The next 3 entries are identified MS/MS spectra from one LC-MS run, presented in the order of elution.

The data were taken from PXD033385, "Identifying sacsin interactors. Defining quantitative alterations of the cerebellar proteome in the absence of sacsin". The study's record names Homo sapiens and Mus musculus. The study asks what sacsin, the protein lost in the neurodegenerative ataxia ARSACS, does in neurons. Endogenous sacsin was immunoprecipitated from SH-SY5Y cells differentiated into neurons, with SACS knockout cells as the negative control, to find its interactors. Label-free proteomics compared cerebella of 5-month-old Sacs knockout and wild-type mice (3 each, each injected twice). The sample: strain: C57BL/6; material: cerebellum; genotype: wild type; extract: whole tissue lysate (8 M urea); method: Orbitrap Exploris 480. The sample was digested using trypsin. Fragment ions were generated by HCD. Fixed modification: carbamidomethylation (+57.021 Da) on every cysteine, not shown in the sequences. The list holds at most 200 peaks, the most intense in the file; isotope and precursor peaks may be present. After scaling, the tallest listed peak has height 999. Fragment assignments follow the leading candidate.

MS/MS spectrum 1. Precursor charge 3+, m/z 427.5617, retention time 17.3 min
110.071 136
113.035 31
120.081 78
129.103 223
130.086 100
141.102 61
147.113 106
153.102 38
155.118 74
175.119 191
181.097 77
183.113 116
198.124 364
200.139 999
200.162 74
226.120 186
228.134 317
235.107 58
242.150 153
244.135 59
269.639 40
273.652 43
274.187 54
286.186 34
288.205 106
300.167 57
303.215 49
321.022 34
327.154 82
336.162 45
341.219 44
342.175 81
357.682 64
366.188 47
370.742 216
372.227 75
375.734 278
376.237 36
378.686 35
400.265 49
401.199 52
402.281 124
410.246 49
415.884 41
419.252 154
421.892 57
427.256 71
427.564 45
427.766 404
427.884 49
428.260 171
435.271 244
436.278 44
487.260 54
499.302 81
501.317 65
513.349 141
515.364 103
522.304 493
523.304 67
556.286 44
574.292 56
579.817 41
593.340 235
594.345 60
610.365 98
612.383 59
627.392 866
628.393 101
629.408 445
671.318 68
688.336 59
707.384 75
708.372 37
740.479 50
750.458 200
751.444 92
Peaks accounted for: 120.081 immonium F; 175.119 y1; 244.135 b4++; 288.205 y2; 336.162 b6-NH3++; 427.564 p+++; 435.271 y3; 436.278 y3 isotope; 487.260 b4; 522.304 y4; 523.304 y4 isotope; 556.286 b5-H2O; 574.292 b5; 593.340 y5; 594.345 y5 isotope; 688.336 b6; 707.384 y6
Top hit: RKSDSNASFLR - firm
Modified residues: none | Monoisotopic mass: 1279.6633 Da | Error: -0.0 ppm | Bond coverage: 7 of 10 | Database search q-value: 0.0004

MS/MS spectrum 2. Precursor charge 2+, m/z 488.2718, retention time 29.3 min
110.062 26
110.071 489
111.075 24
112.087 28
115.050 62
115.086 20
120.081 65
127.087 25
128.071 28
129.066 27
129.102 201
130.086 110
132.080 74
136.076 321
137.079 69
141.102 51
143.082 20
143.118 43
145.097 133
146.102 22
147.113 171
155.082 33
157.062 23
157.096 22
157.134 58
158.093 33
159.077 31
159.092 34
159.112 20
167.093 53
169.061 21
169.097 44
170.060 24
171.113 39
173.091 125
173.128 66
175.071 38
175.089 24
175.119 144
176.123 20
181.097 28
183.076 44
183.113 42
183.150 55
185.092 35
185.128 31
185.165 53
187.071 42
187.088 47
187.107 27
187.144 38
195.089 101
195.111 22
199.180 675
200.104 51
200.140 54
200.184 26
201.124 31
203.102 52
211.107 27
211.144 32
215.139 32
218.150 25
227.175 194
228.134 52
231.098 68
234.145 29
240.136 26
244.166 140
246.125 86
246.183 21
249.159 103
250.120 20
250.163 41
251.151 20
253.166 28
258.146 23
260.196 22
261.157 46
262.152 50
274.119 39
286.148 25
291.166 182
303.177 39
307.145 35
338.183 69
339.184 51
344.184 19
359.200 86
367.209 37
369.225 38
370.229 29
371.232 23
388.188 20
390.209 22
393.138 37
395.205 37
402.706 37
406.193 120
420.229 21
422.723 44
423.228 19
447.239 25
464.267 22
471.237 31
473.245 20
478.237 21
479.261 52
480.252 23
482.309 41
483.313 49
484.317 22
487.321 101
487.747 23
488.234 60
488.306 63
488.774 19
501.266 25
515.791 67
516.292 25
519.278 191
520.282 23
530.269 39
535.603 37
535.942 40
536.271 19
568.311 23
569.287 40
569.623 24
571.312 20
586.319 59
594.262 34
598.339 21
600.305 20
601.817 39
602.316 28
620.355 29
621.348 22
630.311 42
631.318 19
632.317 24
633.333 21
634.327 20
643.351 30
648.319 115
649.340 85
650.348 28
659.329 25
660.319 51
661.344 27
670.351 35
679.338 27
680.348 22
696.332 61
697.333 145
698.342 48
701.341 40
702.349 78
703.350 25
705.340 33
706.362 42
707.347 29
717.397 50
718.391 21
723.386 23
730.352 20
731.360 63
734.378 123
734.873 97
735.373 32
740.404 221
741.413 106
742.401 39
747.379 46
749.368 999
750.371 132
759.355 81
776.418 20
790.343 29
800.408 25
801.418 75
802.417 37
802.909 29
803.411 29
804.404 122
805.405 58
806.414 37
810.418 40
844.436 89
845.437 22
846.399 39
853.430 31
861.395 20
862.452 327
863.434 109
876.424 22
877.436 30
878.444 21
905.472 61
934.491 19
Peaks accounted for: 129.102 y1-H2O; 130.086 y1-NH3; 147.113 y1; 195.089 y4-NH3++; 199.180 a2; 200.184 a2 isotope; 227.175 b2; 234.145 y2; 291.166 y3; 344.184 internal LTE; 406.193 y4; 422.723 y8-H2O++; 423.228 y8-H2O++ isotope; 479.261 p-H2O++; 501.266 y5-H2O; 519.278 y5; 520.282 y5 isotope; 630.311 y6-H2O; 631.318 y6-H2O isotope; 648.319 y6; 731.360 y7-H2O; 742.401 b7; 749.368 y7; 750.371 y7 isotope; 844.436 y8-H2O; 845.437 y8-H2O isotope; 862.452 y8
Top hit: ILTELDGSK - firm
Modified residues: none | Monoisotopic mass: 974.5284 Da | Error: +0.6 ppm | Bond coverage: 8 of 8 | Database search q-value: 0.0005
Likely interfering peptide: VNIHGGAVSLGHPIGM(ox)SGAR (4+, m/z 487.26): 175.119 y1; 303.177 y3; 390.209 y4; 594.262 y6; 649.340 b7; 707.347 y7; 804.404 y8

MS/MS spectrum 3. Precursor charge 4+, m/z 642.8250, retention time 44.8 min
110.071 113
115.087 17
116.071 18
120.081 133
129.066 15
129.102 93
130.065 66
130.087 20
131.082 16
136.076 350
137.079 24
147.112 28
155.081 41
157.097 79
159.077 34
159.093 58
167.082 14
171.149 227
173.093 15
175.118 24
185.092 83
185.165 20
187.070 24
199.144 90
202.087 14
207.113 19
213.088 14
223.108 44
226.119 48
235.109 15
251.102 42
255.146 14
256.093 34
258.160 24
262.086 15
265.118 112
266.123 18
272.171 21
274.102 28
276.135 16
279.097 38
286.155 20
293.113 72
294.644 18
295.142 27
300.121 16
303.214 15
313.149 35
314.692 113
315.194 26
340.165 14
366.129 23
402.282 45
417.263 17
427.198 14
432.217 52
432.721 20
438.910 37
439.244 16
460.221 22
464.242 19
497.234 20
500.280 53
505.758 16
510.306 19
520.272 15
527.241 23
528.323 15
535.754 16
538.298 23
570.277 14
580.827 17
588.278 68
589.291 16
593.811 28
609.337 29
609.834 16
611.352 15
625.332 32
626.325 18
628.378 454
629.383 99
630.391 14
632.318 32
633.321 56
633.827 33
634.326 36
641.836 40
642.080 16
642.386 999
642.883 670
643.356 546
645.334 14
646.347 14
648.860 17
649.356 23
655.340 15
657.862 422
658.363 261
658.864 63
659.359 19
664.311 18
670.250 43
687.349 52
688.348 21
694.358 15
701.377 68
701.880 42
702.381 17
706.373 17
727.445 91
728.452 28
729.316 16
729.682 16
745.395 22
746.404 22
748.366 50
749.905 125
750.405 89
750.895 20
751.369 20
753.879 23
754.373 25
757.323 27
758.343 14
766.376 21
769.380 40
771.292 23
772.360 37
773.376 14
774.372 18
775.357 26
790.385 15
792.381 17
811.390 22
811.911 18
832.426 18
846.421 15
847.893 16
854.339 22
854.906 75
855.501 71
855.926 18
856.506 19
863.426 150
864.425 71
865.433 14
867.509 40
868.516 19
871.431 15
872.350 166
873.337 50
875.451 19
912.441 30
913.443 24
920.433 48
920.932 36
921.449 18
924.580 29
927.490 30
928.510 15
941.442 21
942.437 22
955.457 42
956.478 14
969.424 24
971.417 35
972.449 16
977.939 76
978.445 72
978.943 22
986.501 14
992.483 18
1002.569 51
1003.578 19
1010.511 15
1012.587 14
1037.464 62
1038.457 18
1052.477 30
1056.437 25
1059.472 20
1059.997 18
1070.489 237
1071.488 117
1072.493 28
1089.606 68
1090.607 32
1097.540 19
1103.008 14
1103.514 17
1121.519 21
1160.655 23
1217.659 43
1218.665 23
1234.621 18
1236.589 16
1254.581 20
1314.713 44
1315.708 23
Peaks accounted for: 110.071 immonium H; 120.081 immonium F; 129.066 internal GA; 129.102 y1-H2O; 130.087 y1-NH3; 131.082 internal AS-CO; 147.112 y1; 155.081 internal PG; 157.097 internal PS-CO; 159.077 internal AS; 159.093 immonium W; 167.082 internal PS-H2O; 171.149 a2; 185.092 internal PS; 199.144 b2; 207.113 internal SF-CO; 213.088 internal DP; 226.119 internal PGA; 235.109 internal SF; 276.135 internal FQ; 300.121 internal DPS; 303.214 y2; 313.149 internal SPGA; 314.692 y5++; 315.194 y5++ isotope; 402.282 y3; 438.910 y12+++; 439.244 y12+++ isotope; 460.221 internal PGASF; 497.234 internal PSPGAS; 510.306 a5; 535.754 b10++; 538.298 b5; 580.827 y10++; 588.278 internal PGASFQ; 609.337 y11++; 609.834 y11++ isotope; 611.352 y5-NH3; 625.332 b6; 628.378 y5; 629.383 y5 isotope; 630.391 y5 2nd isotope; 648.860 y12-H2O++; 649.356 y12-NH3++; 657.862 y12++; 658.363 y12++ isotope; 658.864 y12++ 2nd isotope; 694.358 b7-H2O; 701.377 y13++; 701.880 y13++ isotope; 702.381 y13++ 2nd isotope; 727.445 y6; 728.452 y6 isotope; 749.905 y14++; 750.405 y14++ isotope; 751.369 b8-H2O; 769.380 b8; 855.501 y7; 856.506 y7 isotope; 955.457 b9; 1002.569 y8; 1003.578 y8 isotope; 1052.477 b10-H2O; 1070.489 b10; 1071.488 b10 isotope; 1072.493 b10 2nd isotope; 1089.606 y9; 1090.607 y9 isotope; 1160.655 y10; 1217.659 y11; 1218.665 y11 isotope; 1254.581 b12; 1314.713 y12; 1315.708 y12 isotope
Top hit: VVTTHSSGWDPSPGASFQVPEVRK - firm
Modified residues: none | Monoisotopic mass: 2567.2769 Da | Error: -2.3 ppm | Bond coverage: 18 of 23 | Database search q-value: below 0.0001